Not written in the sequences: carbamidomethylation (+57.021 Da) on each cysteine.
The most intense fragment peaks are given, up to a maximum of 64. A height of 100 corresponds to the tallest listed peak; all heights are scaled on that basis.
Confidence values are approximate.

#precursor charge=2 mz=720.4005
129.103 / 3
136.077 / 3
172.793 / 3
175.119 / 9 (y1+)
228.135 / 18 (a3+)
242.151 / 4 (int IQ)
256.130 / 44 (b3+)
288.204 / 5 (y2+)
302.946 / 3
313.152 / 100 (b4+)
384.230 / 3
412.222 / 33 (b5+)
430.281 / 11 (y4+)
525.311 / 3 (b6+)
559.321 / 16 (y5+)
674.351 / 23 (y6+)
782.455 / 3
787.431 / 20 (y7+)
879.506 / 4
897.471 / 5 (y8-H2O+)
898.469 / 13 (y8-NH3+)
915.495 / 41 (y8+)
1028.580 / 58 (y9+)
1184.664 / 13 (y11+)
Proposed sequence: [Formyl]-GGIGVIQIDEAALR
Confidence: 0.90
Mods: formylation on the N-terminus | Bonds covered: 10 of 13 | Neutral mass: 1438.786 Da

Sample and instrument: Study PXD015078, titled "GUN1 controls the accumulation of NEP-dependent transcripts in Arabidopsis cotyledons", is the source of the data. This one is from Arabidopsis thaliana. Proteolysis: trypsin. What were the spectra measured on? Q Exactive.